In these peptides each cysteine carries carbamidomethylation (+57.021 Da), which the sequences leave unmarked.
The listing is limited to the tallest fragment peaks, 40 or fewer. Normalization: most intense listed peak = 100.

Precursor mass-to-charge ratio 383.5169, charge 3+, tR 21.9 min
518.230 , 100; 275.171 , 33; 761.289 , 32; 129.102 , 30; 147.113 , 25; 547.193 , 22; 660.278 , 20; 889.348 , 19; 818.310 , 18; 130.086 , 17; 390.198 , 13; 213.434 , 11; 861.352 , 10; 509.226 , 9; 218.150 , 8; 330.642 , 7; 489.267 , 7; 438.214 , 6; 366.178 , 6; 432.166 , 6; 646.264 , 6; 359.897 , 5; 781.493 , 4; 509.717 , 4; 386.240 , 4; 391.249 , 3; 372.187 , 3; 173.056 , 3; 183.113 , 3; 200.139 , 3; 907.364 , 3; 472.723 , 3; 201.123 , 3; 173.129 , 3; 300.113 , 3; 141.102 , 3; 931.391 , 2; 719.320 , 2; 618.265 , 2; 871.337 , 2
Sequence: ICRDDVDGAK
Confidence: 99%
Alternatives: -
Modifications: only the fixed ones
Calculated monoisotopic mass: 1147.5292 Da
Share of listed intensity explained: 70%
Cleavages seen: 8 of 9
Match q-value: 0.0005
From protein: UPF0577 protein KIAA1324-like (AWC38_SpisGene5271, A0A2B4SJ47)
Position in protein: 347-356
Protein's organism: Stylophora pistillata
Order not shown by the fragments: none
Assignments: y1 (147.11), y2 (218.15), y3 (275.17), y4 (390.20), y5 (489.27), y7 (719.32), y8++ (438.21), y9++ (518.23), b5 (660.28), b5++ (330.64), b8 (931.39), y1-H2O (129.10), y1-NH3 (130.09), y2-H2O (200.14), y2-NH3 (201.12), y4-H2O (372.19), y9-H2O++ (509.23), y9-NH3++ (509.72), int(DG) (173.06), int(CRD) (432.17), int(CRDD) (547.19)

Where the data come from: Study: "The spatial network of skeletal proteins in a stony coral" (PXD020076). Sample organism: Stylophora pistillata. Conditions of this sample: material: skeleton (cleaned skeletal powder); treatment: BS3 cross-linking; extract: EDTA-soluble skeletal organic matrix. enzyme=trypsin. Instrument = Q Exactive HF.